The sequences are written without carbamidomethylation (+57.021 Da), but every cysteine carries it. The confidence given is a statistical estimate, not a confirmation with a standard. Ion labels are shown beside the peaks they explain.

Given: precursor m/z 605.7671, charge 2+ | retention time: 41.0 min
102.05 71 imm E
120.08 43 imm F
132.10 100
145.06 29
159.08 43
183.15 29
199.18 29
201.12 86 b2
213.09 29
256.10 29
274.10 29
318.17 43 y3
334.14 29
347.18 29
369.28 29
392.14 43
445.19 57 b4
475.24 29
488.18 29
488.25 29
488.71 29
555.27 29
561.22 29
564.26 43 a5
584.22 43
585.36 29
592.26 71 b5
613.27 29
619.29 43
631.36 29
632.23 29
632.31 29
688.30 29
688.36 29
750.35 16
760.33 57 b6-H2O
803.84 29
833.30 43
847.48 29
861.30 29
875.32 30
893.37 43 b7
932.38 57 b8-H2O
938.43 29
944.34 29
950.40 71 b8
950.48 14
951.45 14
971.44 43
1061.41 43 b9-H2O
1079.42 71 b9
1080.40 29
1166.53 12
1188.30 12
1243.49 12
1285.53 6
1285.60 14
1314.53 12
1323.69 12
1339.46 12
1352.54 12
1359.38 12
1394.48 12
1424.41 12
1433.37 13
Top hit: TVEDFWDGEI
Reliability: 99%
Mods: none; Formula: C55H75N11O20; Calculated monoisotopic mass: 1209.5190 Da; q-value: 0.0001; Species: Actinidia chinensis; Residues whose order the peaks leave open: T1-V2, E3-D4, W6-D7

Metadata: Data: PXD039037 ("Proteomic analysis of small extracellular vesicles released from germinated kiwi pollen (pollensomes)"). Sample organism: Actinidia chinensis. EVs pelleted by ultracentrifugation (100000 g) from germination medium, lysed in RIPA, S-trap trypsin digestion, RP-HPLC (C18 microflow) on TripleTOF 6600+, data-dependent acquisition (Top 30). Experimental condition: material: extracellular vesicles from pollen; treatment: germinated pollen; medium: germination medium (10% sucrose, boric acid, calcium nitrate). Peptides were generated by digestion with trypsin. The measurements were made on TripleTOF 6600.